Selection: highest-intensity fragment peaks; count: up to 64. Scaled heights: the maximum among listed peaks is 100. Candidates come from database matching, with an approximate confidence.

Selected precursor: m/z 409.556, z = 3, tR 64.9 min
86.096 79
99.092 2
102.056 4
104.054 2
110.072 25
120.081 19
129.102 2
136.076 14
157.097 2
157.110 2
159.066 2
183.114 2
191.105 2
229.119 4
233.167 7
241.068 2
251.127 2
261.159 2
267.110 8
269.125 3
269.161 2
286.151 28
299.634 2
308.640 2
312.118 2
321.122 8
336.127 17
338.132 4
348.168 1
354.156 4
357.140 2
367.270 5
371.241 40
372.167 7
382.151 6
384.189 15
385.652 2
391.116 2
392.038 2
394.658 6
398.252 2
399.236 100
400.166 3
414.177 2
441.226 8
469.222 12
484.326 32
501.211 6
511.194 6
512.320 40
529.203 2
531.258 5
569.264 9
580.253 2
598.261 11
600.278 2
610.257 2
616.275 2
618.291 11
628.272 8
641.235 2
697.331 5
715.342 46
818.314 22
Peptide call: RELLPSFHEV
Posterior probability: 99%
Chemical formula: C56H87N15O16 | Explained intensity: 75%
Assignments: immonium L/I at 86.096, immonium E at 102.056, immonium H at 110.072, immonium F at 120.081, y2-H2O+ at 229.119, int. HE at 267.110, b2-NH3+ at 269.125, b2+ at 286.151, int. SFH-H2O at 354.156, a3+ at 371.241, int. SFH at 372.167, y3+ at 384.189, b3+ at 399.236, int. FHE at 414.177, int. PSFH at 469.222, a4+ at 484.326, int. SFHE at 501.211, b4+ at 512.320, y4+ at 531.258, int. PSFHE at 598.261, y5-H2O+ at 600.278, y5+ at 618.291, y6-H2O+ at 697.331, y6+ at 715.342

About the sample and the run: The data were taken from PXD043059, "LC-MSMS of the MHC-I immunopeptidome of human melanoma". Species: Homo sapiens. Recorded for this sample: extract: MHC class I immunoprecipitated peptides. No protease was used to prepare these peptides. Recorded on orbitrap.